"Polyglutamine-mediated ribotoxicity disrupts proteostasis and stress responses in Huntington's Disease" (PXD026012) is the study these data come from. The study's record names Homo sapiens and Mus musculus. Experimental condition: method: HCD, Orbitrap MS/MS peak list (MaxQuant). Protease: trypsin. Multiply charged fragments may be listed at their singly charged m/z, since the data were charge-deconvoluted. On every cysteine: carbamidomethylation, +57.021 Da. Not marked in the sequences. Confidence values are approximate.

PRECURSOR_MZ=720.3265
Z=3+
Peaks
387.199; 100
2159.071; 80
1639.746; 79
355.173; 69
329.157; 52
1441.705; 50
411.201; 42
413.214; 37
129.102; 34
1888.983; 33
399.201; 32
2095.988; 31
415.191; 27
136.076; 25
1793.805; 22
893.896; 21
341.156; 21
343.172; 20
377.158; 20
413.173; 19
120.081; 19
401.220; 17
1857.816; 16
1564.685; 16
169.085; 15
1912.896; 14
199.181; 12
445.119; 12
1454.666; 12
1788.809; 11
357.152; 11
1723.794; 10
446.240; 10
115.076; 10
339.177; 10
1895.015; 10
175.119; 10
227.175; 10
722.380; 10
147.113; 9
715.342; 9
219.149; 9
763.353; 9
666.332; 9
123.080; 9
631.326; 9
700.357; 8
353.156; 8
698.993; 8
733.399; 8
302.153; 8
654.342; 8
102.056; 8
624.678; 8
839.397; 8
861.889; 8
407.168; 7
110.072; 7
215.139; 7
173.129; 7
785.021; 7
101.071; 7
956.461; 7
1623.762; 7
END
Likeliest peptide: MGLAM[+15.9949]GGAGGASFDRAIEM[+15.9949]ER
Posterior probability: 90%
Modifications: oxidation on M5 and oxidation on M19
Formula: C87H143N27O31S3
Theoretical neutral mass: 2157.9605 Da
Mass error: -1.3 ppm
Explained intensity: 24%
Backbone bonds with an ion: 6 of 20
From protein: Heterogeneous nuclear ribonucleoprotein M (Hnrnpm, Q9D0E1)
Location: 606-626
Species: Mus musculus
Peak annotations: 175.12 y1 | 1454.67 y13 | 763.35 y14++ | 1639.75 y16 | 893.90 y17++ | 1857.82 y18 | 302.15 b3 | 387.20 y3-CH4SO | 700.36 y6-CH4SO | 861.89 y17-CH4SO++ | 698.99 precursor-CH4SO+++ | 102.06 imm(E) | 120.08 imm(F)